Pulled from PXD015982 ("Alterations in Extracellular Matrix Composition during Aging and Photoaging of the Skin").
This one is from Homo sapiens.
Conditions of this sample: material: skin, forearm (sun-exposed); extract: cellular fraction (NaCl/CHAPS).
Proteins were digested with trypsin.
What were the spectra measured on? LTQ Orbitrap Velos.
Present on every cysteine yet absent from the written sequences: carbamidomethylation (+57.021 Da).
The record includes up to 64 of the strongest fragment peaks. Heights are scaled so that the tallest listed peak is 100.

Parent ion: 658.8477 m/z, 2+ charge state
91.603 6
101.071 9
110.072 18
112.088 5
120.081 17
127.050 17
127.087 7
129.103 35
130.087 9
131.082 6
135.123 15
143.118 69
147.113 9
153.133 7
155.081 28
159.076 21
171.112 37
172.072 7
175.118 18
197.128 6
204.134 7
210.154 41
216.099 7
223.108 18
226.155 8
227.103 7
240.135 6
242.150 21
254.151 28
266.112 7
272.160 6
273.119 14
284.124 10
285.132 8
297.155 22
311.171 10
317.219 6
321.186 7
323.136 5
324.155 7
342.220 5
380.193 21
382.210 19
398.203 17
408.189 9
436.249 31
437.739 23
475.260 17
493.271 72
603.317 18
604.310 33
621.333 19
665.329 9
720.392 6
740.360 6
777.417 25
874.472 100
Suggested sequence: GLTGNPGVQGPEGK(+6.02) (99%)
Formula: C49[13C]6H91N17O20 | Theoretical neutral mass: 1315.6828 Da | Intensity explained: 66% | Bond coverage: 10 of 13 | From protein: Collagen alpha-2(V) chain (COL5A2, P05997) | Residues: 573-586 | Order taken from the database: G1-L2, G4-N5, P11-E12
Ion assignments: y9 874.472, y5 493.271, a2 143.118, y2 210.154, b2 171.112, y4 436.249, PG internal 155.081, b3-H2O 254.151, y8 777.417, y9^2 437.739, TG internal 159.076, PGVQ internal 382.210, y6 621.333, y6-H2O 603.317, y5-H2O 475.260, y1-H2O 135.123, TGN internal 273.119, b4-H2O 311.171, GPE internal 284.124, immonium Q 101.071, GPE-H2O internal 266.112, y1 153.133, y3-H2O 321.186, PE internal 227.103, PG-CO internal 127.087, GN internal 172.072, y7 720.392, b3 272.160, TG-CO internal 131.082